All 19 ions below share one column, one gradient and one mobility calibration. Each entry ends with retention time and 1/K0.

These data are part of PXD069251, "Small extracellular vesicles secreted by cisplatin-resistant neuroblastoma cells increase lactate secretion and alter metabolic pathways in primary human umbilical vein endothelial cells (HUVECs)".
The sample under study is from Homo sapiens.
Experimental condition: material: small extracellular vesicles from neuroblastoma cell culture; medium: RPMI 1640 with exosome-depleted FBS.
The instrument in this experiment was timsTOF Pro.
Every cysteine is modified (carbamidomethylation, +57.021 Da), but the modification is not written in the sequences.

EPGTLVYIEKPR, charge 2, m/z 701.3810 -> 1/K0 1.026, RT 23.7 min
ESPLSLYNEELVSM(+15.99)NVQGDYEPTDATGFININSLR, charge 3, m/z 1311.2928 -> 1/K0 1.123, RT 54.5 min
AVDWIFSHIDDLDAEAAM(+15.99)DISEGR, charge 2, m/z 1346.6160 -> 1/K0 1.369, RT 53.9 min
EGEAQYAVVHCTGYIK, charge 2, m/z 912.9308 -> 1/K0 1.164, RT 23.5 min
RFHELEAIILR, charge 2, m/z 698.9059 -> 1/K0 1.008, RT 30.4 min
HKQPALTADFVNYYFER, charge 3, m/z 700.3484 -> 1/K0 0.904, RT 37.2 min
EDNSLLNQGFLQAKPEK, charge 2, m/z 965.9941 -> 1/K0 1.136, RT 32.1 min
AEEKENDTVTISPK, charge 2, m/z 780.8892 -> 1/K0 1.055, RT 12.5 min
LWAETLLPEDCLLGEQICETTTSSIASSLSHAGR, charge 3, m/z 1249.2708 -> 1/K0 1.241, RT 57.3 min
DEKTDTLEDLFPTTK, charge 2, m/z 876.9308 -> 1/K0 1.101, RT 38.5 min
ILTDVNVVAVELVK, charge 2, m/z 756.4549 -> 1/K0 1.037, RT 46.2 min
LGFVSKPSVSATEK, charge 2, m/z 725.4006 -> 1/K0 1.018, RT 19.8 min
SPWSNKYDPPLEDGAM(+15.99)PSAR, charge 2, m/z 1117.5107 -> 1/K0 1.184, RT 26.6 min
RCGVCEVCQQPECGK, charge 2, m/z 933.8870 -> 1/K0 1.069, RT 11.0 min
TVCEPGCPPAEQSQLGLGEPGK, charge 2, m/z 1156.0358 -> 1/K0 1.212, RT 27.2 min
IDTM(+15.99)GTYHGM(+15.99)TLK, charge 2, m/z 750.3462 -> 1/K0 1.032, RT 13.7 min
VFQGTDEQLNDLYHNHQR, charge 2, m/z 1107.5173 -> 1/K0 1.212, RT 23.5 min
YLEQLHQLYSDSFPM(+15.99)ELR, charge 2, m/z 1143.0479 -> 1/K0 1.267, RT 42.6 min
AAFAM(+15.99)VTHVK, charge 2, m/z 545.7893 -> 1/K0 0.905, RT 14.3 min